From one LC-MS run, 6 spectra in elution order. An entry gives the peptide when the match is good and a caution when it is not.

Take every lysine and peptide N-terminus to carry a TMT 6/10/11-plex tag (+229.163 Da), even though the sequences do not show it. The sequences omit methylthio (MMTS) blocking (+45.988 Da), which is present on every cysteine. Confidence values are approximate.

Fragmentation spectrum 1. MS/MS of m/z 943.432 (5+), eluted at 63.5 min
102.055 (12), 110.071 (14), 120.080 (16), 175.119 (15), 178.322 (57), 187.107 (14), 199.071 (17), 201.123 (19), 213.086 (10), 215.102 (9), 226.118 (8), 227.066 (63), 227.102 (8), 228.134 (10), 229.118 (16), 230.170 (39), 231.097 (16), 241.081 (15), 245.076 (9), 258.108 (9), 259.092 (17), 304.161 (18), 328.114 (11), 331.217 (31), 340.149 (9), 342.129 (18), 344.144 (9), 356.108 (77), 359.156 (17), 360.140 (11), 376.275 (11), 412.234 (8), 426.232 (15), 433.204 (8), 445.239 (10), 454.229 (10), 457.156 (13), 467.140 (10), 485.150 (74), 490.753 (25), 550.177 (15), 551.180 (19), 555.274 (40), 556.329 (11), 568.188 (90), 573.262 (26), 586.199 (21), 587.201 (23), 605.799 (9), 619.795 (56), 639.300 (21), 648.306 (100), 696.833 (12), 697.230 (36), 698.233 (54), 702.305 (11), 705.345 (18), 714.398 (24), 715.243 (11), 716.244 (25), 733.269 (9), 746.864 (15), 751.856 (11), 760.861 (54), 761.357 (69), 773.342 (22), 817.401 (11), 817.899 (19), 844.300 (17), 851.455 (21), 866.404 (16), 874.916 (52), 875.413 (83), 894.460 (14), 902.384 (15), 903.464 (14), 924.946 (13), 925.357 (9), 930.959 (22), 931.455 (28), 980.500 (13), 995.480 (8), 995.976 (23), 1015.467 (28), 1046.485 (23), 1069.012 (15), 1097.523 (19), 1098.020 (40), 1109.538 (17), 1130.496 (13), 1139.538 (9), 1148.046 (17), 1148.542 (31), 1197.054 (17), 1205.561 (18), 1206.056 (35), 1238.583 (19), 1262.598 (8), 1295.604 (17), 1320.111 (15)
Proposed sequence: TPGATGHEEEGPQLDVEDLN[Deamidated]TGFEGSKTQDIEAEAS[Phospho]EER via the M+1 peak
Confidence: likely, 75%
Could also be: TPGATGHEEEGPQLDVEDLNTGFEGSKTQDIEAEAS[Phospho]EER via the M+2 peak, long shot, 10%; another sequence or form, long shot, 15%
Protein match: Isoform 2 of Sarcalumenin (Srl, Q7TQ48-1)
Labelled peaks (first sequence): E immonium 102.06 | H immonium 110.07 | F immonium 120.08 | y(1) 175.12 | internal PGA 226.12 | intact tag 230.17 | y(2) 304.16 | b(1) 331.22 | internal DVE 344.14 | b(7)++ 426.23 | y(3) 433.20 | internal PQLD 454.23 | b(8)++ 490.75 | b(9)++ 555.27 | b(4) 556.33 | y(5)-H3PO4 573.26 | b(10)++ 619.80 | b(11)-H2O++ 639.30 | b(11)++ 648.31 | b(12)++ 696.83 | y(6)-H3PO4 702.31 | b(6) 714.40 | b(13)-H2O++ 751.86 | b(13)++ 760.86 | b(13)++ 13C 761.36 | y(7)-H3PO4 773.34 | b(14)++ 817.40 | b(14)++ 13C 817.90 | b(7) 851.46 | b(15)-NH3++ 866.40 | b(15)++ 874.92 | b(15)++ 13C 875.41 | y(8)-H3PO4 902.38 | y(15)-H3PO4++ 930.96 | y(15)-H3PO4++ 13C 931.46 | b(8) 980.50 | y(16)-H3PO4++ 995.48 | y(16)-H3PO4++ 13C 995.98 | y(9)-H3PO4 1015.47 | b(18)++ 1046.49 | y(17)-H3PO4++ 1069.01 | y(18)-H3PO4++ 1097.52 | y(18)-H3PO4++ 13C 1098.02 | b(9) 1109.54 | y(10)-H3PO4 1130.50 | y(19)-H3PO4++ 1148.05 | y(19)-H3PO4++ 13C 1148.54 | y(20)-H3PO4++ 1205.56 | y(20)-H3PO4++ 13C 1206.06 | b(10) 1238.58 | b(11) 1295.60

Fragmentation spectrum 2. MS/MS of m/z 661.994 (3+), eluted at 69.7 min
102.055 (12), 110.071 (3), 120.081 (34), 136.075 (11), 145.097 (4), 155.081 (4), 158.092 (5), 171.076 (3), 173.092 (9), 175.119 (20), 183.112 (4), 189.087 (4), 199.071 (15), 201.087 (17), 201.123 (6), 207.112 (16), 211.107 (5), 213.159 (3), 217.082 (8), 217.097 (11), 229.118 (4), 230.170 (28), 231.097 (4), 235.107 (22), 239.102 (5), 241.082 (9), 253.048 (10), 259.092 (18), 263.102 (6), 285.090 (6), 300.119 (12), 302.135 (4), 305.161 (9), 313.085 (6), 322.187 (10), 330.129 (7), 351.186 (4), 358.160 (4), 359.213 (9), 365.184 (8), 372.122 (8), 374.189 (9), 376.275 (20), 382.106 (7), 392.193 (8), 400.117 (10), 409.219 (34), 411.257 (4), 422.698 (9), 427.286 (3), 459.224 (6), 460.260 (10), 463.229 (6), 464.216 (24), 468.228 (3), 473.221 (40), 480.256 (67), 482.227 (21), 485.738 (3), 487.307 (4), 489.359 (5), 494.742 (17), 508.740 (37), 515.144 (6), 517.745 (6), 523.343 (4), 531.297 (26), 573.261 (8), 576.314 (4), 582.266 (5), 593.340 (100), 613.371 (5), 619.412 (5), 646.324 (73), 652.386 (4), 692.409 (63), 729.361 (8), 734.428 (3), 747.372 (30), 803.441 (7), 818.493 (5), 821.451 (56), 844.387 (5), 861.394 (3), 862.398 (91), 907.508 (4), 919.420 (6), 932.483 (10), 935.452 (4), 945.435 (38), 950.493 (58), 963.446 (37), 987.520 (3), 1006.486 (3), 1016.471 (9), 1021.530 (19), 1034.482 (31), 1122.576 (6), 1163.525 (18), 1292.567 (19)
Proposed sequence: ETADTDTAEQ[Deamidated]VIASFR
Confidence: near certain, 99%
Mods: deamidation on Q10 | Protein match: Alpha-actinin-2 (Actn2, Q9JI91)
Labelled peaks: E immonium 102.06 | F immonium 120.08 | internal TA-CO 145.10 | internal TA-H2O 155.08 | y(1)-NH3 158.09 | internal TA 173.09 | y(1) 175.12 | internal DT-CO 189.09 | internal DT-H2O 199.07 | internal AE 201.09 | internal Q[Deamidated]V-CO 201.12 | internal SF-CO 207.11 | internal VI 213.16 | internal DT 217.08 | internal SF-H2O 217.10 | internal Q[Deamidated]V 229.12 | intact tag 230.17 | internal EQ[Deamidated]-CO 231.10 | internal SF 235.11 | internal EQ[Deamidated]-H2O 241.08 | internal EQ[Deamidated] 259.09 | internal TAE 302.14 | y(2)-NH3 305.16 | y(2) 322.19 | internal AEQ[Deamidated] 330.13 | internal EQ[Deamidated]V 358.16 | b(1) 359.21 | y(3)-NH3 392.19 | y(3) 409.22 | b(2) 460.26 | y(4)-NH3 463.23 | y(4) 480.26 | b(3) 531.30 | y(5)-NH3 576.31 | y(5) 593.34 | b(4) 646.32 | y(6) 692.41 | b(5)-H2O 729.36 | b(5) 747.37 | y(7)-H2O 803.44 | y(7) 821.45 | b(6)-H2O 844.39 | b(6) 862.40 | y(8)-H2O 932.48 | a(7) 935.45 | b(7)-H2O 945.44 | y(8) 950.49 | b(7) 963.45 | a(8) 1006.49 | b(8)-H2O 1016.47 | y(9) 1021.53 | b(8) 1034.48 | y(10) 1122.58 | b(9) 1163.53 | b(10) 1292.57

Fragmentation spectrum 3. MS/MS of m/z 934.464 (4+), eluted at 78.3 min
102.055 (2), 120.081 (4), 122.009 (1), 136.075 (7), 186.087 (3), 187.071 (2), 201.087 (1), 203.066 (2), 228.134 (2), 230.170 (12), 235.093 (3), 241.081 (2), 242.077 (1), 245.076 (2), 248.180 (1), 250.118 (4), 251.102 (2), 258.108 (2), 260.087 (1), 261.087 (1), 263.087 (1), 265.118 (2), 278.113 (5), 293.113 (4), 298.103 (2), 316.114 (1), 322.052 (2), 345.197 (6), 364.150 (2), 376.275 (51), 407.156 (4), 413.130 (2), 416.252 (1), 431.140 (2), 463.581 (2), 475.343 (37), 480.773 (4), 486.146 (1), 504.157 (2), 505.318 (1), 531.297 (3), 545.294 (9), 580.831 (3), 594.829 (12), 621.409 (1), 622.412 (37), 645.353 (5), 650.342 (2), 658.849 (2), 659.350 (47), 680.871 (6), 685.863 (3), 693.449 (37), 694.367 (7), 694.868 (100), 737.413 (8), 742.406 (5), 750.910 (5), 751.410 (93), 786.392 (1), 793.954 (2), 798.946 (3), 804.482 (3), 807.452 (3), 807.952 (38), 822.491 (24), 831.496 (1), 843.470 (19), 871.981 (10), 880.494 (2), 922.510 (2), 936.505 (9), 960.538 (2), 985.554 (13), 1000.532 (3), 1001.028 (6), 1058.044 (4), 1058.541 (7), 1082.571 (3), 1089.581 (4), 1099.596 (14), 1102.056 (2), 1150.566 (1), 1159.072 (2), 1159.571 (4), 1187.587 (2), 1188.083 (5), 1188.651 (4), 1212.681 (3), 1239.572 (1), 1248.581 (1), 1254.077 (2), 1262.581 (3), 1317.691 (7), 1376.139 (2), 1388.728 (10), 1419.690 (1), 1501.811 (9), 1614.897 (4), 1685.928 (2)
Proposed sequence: SASM[Oxidation]VLAESPVALQLRY[Phospho]LQT[Phospho]LTTVAT[Phospho]EK
Confidence: long shot, 10%
Could also be: SASM[Oxidation]VLAESPVALQLRY[Phospho]LQT[Phospho]LTT[Phospho]VATEK, long shot, 5%; SASM[Oxidation]VLAESPVALQLRY[Phospho]LQT[Phospho]LT[Phospho]TVATEK, long shot, 5%; another sequence or form, likely, 80%
Labelled peaks (first sequence): E immonium 102.06 | Y immonium 136.08 | intact tag 230.17 | y(1) 376.28 | y(2) 505.32 | y(7) 1058.54 | b(11) 1317.69 | b(12) 1388.73 | b(13) 1501.81

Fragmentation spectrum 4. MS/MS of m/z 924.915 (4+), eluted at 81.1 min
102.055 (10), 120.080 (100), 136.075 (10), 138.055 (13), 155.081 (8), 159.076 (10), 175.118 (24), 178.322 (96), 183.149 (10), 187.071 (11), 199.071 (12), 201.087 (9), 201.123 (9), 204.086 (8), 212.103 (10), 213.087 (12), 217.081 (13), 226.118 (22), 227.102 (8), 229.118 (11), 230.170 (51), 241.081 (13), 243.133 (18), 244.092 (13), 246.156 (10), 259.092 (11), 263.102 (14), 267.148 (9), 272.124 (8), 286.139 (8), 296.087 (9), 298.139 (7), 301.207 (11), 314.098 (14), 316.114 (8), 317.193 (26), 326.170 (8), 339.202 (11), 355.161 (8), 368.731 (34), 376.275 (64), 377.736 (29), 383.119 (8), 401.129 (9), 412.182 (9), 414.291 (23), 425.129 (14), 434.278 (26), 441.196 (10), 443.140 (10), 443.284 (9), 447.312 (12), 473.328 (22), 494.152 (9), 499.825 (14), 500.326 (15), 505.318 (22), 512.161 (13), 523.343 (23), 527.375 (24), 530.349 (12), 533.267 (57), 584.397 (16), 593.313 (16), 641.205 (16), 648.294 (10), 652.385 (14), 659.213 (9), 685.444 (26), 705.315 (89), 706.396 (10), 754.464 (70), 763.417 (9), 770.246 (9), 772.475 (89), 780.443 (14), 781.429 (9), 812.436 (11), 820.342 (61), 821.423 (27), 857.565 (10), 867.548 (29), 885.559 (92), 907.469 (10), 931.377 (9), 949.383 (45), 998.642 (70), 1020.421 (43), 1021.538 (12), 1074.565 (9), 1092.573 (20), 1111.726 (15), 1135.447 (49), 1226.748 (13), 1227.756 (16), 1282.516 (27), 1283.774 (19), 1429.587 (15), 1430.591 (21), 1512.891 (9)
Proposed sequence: ALLGTSLLLDGVES[Phospho]ESDEEFFDAEDGDSQ[Deamidated]AAR
Confidence: very likely, 90%
Mods: phosphorylation on S14 and deamidation on Q29 | Protein match: Intermembrane lipid transfer protein VPS13C (Vps13c, Q8BX70)
Labelled peaks: E immonium 102.06 | F immonium 120.08 | internal GT 159.08 | y(1) 175.12 | internal DA 187.07 | internal ES-H2O 199.07 | internal AE 201.09 | internal SL 201.12 | internal ES 217.08 | internal LD 229.12 | intact tag 230.17 | internal EE-H2O 241.08 | y(2) 246.16 | internal EE 259.09 | internal FD 263.10 | internal DGV 272.12 | internal LDG 286.14 | b(1) 301.21 | internal DAE 316.11 | y(3) 317.19 | b(2) 414.29 | b(3) 527.38 | y(5) 533.27 | b(4) 584.40 | y(6) 648.29 | b(5) 685.44 | y(7) 705.32 | b(6)-H2O 754.46 | b(6) 772.48 | y(8) 820.34 | a(7) 857.57 | b(7)-H2O 867.55 | b(7) 885.56 | y(9)-H2O 931.38 | y(9) 949.38 | b(8) 998.64 | y(10) 1020.42 | b(9) 1111.73 | y(11) 1135.45 | b(10) 1226.75 | b(10) 13C 1227.76 | y(12) 1282.52 | b(11) 1283.77 | y(13) 1429.59 | y(13) 13C 1430.59

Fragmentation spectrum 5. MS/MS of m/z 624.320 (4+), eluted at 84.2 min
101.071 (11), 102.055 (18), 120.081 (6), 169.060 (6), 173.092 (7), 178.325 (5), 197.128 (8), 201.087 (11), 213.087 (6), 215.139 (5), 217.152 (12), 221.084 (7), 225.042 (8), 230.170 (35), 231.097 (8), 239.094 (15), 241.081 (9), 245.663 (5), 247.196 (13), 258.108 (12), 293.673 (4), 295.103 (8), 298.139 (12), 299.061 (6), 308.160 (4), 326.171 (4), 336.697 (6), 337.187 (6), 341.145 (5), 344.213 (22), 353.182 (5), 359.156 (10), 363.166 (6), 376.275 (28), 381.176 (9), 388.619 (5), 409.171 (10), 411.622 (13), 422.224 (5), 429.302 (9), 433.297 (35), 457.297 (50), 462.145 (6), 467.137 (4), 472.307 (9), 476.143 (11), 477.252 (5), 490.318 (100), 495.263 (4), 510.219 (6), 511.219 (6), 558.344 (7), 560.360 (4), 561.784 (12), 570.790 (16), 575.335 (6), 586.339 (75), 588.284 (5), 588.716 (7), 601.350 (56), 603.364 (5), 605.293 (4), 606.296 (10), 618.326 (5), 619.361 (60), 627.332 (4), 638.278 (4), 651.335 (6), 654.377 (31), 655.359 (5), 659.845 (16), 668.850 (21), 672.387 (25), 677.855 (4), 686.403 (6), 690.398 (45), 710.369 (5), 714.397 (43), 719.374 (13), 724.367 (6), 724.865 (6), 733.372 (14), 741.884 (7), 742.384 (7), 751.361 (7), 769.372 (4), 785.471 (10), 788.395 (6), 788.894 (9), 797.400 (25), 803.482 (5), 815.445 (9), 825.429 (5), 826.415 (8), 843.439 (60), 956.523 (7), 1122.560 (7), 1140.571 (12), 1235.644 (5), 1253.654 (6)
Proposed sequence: no confident match

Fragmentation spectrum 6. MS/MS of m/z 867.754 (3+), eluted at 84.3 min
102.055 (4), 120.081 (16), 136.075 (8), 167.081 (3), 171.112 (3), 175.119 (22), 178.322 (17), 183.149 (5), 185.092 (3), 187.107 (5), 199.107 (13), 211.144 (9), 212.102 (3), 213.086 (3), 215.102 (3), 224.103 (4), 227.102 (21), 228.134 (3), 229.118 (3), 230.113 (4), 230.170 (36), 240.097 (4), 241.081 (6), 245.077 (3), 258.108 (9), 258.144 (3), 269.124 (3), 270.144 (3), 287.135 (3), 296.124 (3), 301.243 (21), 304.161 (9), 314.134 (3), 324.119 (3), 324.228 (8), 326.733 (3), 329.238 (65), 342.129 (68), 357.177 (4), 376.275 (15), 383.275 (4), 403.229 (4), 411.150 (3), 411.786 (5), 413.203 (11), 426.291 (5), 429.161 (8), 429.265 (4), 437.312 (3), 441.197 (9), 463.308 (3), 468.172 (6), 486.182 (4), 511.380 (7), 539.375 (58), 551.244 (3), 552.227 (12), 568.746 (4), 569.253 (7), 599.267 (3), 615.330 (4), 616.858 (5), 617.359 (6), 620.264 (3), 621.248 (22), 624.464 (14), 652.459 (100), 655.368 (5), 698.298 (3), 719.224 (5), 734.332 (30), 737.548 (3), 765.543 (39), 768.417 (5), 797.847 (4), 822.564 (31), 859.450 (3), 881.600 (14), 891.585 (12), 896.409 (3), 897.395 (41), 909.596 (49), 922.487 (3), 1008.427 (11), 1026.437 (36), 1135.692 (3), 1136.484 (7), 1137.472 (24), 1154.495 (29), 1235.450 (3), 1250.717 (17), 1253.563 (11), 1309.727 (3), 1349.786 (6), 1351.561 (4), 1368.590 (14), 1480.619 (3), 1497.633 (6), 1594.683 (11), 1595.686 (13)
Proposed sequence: VPLILGSPEDVQEY[Phospho]LSCVQ[Deamidated]R
Confidence: very likely, 90%
Mods: phosphorylation on Y14 and deamidation on Q19 | Protein match: Fructose-1,6-bisphosphatase isozyme 2 (Fbp2, P70695)
Labelled peaks: E immonium 102.06 | Y immonium 136.08 | internal SP-H2O 167.08 | internal LG 171.11 | y(1) 175.12 | internal PL-CO 183.15 | internal SP 185.09 | internal DV-CO 187.11 | internal PE-CO 199.11 | internal PL 211.14 | internal DV 215.10 | internal PE 227.10 | internal VQ 228.13 | internal VQ[Deamidated] 229.12 | internal QE-CO 230.11 | intact tag 230.17 | internal QE-H2O 240.10 | internal ED 245.08 | internal QE 258.11 | internal LGS 258.14 | y(2)-NH3 287.14 | internal SPE-H2O 296.12 | a(1) 301.24 | y(2) 304.16 | internal SPE 314.13 | internal PED-H2O 324.12 | internal PLI 324.23 | b(1) 329.24 | internal PED 342.13 | internal VQE 357.18 | y(3) 403.23 | b(2) 426.29 | internal SPED 429.16 | internal PLIL 437.31 | internal PEDV 441.20 | a(3) 511.38 | b(3) 539.38 | y(4) 552.23 | internal PEDVQ 569.25 | y(5)-H2O 621.25 | a(4) 624.46 | b(4) 652.46 | internal PEDVQE 698.30 | y(6)-H2O 734.33 | a(5) 737.55 | b(5) 765.54 | b(6) 822.56 | a(7) 881.60 | b(7)-H2O 891.59 | b(7) 909.60 | b(9) 1135.69 | y(9)-NH3 1235.45 | b(10) 1250.72 | b(11) 1349.79

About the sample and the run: The sample was taken from Mus musculus. Experimental condition: strain: C57BL/6J; material: quadriceps muscle; extract: TiO2 phosphopeptide enrichment (acetyl-lysine flow-through); sex: female; mixed groups: young, aged, aged + Corylin, pooled reference. Protein digestion was performed with trypsin. Acquisition instrument: Orbitrap Fusion Lumos.